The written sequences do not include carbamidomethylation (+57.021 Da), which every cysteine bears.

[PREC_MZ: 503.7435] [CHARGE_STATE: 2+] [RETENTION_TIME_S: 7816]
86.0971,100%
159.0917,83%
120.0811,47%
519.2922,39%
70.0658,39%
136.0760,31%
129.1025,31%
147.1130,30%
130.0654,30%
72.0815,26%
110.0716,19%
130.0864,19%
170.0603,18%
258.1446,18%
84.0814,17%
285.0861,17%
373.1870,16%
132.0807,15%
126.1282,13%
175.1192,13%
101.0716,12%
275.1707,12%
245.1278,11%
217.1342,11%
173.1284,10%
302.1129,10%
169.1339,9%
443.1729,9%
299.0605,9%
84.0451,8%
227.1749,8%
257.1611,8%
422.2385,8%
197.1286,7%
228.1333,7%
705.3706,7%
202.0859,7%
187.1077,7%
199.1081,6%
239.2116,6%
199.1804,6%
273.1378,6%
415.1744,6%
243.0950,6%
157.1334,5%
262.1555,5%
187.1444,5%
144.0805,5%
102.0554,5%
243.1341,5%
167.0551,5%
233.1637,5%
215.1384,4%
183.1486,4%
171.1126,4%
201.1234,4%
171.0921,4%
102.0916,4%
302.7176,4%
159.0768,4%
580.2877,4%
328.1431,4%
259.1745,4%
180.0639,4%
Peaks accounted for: Imm-P = 70.07, Imm-Q-NH3 = 84.05, Imm-K-NH3 = 84.08, Imm-Q = 101.07, Imm-F = 120.08, y1-H2O = 129.10, y1-NH3 = 130.09, y1 = 147.11, Imm-W = 159.09, y2-H2O = 257.16, y2-NH3 = 258.14, y2 = 275.17, b2 = 302.11, int PFQ = 373.19, y3 = 422.24, y4 = 519.29, y5 = 705.37
Proposed peptide: WDWPFQK - 99%
Modified residues: none
Formula: C51H63N11O11
Precursor error: +1.6 ppm
Matched intensity: 44%
Backbone bonds with an ion: 5 of 6
Protein match: SHSP domain-containing protein (hsp-12.3, Q20164)
Protein positions: 13-19
Species: Caenorhabditis elegans

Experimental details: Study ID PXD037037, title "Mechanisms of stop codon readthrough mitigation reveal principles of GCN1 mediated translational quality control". Species in the dataset: Caenorhabditis elegans and Homo sapiens. The digest was prepared with trypsin. Run on Q Exactive HF, fragmented with HCD.